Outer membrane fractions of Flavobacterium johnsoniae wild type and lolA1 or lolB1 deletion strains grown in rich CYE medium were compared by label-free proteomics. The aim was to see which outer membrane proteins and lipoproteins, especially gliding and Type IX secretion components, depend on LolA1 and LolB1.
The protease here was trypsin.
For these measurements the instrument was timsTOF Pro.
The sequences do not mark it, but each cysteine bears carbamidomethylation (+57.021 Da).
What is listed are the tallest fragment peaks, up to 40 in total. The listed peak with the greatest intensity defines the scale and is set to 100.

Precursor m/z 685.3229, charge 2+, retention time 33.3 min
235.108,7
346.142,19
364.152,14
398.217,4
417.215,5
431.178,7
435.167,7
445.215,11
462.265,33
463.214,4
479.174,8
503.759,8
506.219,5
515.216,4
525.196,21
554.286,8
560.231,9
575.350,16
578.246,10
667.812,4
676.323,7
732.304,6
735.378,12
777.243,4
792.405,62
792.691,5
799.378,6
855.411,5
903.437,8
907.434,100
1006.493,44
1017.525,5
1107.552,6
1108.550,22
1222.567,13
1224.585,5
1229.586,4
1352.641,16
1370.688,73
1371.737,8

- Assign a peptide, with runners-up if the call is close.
  FDTVDGCISSLR
Match confidence: confident

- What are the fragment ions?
  907.434 → y8
792.405 → y7
1006.493 → y9
462.265 → y4
346.142 → b3-H2O
575.350 → y5
364.152 → b3
1222.567 → y11
735.378 → y6
445.215 → b4-H2O
578.246 → b5
560.231 → b5-H2O
503.759 → y9(2+)
554.286 → y10(2+)
676.323 → parent-H2O(2+)
235.108 → a2
431.178 → internal DTVD
1107.552 → y10
463.214 → b4